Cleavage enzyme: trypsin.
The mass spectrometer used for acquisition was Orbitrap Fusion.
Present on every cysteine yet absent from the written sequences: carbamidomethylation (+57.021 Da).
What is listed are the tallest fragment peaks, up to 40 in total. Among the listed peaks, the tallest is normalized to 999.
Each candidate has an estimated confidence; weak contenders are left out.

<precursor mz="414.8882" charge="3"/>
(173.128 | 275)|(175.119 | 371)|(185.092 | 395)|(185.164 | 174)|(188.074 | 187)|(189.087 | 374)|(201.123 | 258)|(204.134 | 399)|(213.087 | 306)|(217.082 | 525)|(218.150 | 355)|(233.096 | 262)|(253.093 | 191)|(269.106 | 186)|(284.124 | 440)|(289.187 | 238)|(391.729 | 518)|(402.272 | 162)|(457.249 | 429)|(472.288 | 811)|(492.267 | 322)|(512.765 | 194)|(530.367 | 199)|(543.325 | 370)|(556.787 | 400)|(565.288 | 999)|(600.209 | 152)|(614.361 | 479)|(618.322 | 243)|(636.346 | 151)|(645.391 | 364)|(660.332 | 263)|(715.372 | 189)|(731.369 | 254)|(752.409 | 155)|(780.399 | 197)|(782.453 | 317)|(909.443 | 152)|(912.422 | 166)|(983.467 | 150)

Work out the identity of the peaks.
218.150: y2, 289.187: y3, 402.272: y4, 530.367: y5, 645.391: y6, 782.453: y7, 391.729: y7(2+), 457.249: y8(2+), 565.288: y10(2+), 201.123: b2, 512.765: y9-18(2+), 173.128: a2

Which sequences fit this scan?
LSEMHDKLAAK - confident, 99%
Further peaks fit a co-eluting peptide: DPAAPTVR, 2+, precursor 413.72. Ions: 175.119: y1, 213.087: b2, 284.124: b3, 472.288: y4, 543.325: y5, 614.361: y6